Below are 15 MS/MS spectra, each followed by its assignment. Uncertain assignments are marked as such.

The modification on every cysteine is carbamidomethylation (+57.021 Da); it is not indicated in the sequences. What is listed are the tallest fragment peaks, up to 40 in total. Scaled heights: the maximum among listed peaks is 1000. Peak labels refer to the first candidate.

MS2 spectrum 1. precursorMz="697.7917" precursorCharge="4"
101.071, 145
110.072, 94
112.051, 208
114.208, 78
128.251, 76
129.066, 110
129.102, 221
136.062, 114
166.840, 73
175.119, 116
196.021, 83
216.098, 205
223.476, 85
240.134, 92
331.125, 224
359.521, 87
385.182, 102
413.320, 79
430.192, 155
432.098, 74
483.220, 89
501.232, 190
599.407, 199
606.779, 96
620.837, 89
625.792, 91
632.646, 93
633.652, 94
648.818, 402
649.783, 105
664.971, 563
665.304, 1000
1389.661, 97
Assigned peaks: no assignments
Assignment: no reliable match
Observed mass: 2787.138 Da

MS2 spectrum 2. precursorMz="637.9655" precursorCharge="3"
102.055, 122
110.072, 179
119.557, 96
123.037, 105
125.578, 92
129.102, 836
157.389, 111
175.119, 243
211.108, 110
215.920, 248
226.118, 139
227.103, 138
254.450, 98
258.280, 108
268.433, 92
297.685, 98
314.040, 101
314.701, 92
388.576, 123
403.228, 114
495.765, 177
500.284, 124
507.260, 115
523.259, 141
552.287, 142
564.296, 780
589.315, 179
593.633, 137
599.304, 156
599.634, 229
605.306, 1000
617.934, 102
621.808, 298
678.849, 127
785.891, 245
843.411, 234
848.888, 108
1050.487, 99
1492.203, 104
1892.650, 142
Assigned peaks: 605.31 [p-98^3], 564.30 [y10-98^2], 621.81 [y11-98^2], 785.89 [y14-98^2], 175.12 [y1], 843.41 [y15-98^2], 110.07 [imm(H)], 495.77 [y9-98^2], 552.29 [y5-98], 226.12 [b2-18], 227.10 [b2-17], 403.23 [y7-98^2]
Assignment: KDTNIDHGQPRPPS(ph)NR (0.99)
Calculated monoisotopic mass: 1910.8748 Da | Protein: Transcription intermediary factor 1-alpha (TRIM24, O15164) | Protein positions: 641-656 | Observed mass: 1910.875 Da | Residues whose order the peaks leave open: K1-N15

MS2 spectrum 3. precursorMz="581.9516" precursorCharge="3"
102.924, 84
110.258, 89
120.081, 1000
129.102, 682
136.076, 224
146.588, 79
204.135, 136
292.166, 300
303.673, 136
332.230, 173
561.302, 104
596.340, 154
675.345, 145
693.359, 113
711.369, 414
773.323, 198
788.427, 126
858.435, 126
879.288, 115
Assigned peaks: 120.08 [imm(F)], 129.10 [y1-18], 711.37 [y6], 292.17 [b2], 136.08 [imm(Y)], 773.32 [b6], 332.23 [y3], 596.34 [y5], 675.35 [b6-98], 204.14 [y2], 788.43 [b7-98], 858.44 [y7], 693.36 [y6-18], 561.30 [b5-98], 146.59 [b2^2]
Assignment: KYS(ph)SLNLFDTYKGK (0.55); alternatively KYSS(ph)LNLFDTYKGK (0.45)
Protein: Protein PRRC2A (PRRC2A, P48634) | Protein positions: 16-29 | Observed mass: 1742.833 Da

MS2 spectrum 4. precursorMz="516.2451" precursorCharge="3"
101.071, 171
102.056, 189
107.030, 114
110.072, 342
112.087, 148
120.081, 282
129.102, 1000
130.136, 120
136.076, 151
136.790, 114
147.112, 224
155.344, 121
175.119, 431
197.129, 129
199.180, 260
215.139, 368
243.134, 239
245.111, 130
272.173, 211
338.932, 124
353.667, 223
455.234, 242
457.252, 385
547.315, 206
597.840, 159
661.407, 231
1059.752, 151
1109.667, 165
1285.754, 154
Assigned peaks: no assignments
Assignment: unidentified
Observed mass: 1545.713 Da

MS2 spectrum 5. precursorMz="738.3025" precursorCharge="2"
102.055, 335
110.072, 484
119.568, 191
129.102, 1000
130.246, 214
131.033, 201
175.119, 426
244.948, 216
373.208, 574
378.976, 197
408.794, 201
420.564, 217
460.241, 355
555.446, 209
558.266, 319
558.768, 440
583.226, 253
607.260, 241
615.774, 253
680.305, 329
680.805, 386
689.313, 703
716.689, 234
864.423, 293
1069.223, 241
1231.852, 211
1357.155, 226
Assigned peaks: no assignments
Assignment: unassigned
Observed mass: 1474.590 Da

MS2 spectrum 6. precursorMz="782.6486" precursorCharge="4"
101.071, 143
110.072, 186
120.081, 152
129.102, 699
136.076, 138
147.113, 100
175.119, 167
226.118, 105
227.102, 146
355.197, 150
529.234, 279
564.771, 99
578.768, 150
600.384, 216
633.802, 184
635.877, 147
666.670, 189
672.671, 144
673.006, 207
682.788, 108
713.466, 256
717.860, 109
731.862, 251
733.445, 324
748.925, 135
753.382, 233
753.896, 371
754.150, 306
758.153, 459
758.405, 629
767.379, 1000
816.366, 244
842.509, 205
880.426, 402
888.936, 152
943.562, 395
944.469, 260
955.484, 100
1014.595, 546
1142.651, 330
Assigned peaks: no assignments
Assignment: unidentified
Observed mass: 3126.565 Da

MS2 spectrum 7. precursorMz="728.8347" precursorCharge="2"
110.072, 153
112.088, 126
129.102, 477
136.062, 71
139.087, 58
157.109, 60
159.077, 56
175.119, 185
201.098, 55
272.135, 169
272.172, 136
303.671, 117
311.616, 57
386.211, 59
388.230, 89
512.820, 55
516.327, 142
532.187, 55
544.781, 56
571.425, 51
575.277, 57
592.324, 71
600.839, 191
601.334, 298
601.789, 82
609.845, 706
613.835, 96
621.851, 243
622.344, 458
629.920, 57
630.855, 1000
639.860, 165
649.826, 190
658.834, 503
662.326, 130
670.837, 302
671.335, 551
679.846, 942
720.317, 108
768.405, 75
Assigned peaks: no assignments
Assignment: unknown
Observed mass: 1455.655 Da

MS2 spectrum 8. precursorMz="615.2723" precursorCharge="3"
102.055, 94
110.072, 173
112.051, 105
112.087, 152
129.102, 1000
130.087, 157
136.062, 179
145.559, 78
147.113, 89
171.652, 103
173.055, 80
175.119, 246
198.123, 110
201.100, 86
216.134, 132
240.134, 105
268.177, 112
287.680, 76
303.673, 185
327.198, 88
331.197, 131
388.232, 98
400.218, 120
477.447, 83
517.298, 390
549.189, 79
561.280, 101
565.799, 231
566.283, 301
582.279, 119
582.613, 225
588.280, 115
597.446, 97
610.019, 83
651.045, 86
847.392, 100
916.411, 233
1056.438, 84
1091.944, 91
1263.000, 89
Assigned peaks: no assignments
Assignment: no confident match
Observed mass: 1842.795 Da

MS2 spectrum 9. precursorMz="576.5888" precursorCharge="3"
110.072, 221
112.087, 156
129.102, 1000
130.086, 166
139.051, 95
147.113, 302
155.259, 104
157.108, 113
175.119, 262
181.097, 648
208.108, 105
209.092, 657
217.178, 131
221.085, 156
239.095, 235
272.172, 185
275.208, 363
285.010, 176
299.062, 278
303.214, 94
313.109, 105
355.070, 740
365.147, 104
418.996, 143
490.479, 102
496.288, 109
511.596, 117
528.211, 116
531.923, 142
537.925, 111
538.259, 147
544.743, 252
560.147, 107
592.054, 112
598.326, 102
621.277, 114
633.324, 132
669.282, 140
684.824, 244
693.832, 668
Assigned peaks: no assignments
Assignment: unknown
Observed mass: 1726.745 Da

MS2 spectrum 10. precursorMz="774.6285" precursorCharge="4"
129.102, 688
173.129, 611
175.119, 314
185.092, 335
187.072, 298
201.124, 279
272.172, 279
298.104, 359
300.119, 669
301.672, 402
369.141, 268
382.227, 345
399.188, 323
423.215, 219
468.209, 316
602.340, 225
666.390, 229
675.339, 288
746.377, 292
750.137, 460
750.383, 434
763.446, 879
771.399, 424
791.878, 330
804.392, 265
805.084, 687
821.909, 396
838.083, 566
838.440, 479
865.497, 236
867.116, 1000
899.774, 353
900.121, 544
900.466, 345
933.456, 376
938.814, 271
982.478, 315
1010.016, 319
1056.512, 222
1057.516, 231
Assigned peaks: no assignments
Assignment: unidentified
Observed mass: 3094.485 Da

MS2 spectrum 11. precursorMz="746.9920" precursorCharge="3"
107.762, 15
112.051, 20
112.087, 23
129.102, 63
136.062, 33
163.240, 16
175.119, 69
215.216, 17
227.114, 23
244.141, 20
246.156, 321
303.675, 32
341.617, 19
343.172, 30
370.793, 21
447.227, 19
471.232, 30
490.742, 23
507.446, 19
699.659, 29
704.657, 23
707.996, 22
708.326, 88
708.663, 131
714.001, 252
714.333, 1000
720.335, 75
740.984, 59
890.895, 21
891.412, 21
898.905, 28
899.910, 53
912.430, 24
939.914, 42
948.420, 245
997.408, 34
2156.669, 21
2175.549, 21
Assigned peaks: no assignments
Assignment: no peptide assigned
Observed mass: 2237.954 Da

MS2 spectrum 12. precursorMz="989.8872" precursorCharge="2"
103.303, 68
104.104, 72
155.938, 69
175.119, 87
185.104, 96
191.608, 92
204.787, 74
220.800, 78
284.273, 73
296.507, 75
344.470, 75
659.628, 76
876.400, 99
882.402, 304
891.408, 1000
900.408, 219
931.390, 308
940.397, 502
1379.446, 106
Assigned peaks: no assignments
Assignment: unassigned
Observed mass: 1977.760 Da

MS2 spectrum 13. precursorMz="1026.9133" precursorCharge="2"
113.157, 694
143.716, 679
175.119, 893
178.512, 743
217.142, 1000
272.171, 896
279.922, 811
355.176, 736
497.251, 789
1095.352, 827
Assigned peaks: no assignments
Assignment: none found
Observed mass: 2051.812 Da

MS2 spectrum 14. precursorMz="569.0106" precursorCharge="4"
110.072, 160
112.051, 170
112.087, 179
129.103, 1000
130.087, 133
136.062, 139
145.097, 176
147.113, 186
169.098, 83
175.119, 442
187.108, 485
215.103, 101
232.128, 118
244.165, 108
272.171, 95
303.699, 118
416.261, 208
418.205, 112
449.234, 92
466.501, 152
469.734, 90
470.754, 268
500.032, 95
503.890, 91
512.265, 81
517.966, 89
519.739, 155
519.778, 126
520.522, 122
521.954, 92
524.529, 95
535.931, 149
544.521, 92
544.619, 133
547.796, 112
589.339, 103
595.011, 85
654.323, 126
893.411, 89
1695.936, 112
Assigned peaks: no assignments
Assignment: unknown
Observed mass: 2272.013 Da

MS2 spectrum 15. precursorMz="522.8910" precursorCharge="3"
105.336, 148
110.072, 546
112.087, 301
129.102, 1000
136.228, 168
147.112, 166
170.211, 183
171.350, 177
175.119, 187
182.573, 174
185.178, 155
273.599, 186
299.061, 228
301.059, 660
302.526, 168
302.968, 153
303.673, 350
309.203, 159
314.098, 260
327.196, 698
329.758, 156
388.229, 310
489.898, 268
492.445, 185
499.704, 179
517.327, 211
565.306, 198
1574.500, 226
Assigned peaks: no assignments
Assignment: not identified
Observed mass: 1565.651 Da

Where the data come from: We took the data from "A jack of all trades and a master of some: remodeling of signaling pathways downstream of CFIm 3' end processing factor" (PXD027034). This one is from Homo sapiens. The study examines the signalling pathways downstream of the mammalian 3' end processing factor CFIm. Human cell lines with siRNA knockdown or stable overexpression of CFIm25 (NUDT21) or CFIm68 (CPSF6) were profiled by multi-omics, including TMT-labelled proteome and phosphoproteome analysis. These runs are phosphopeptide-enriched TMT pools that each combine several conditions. Spectrometer: Q Exactive HF.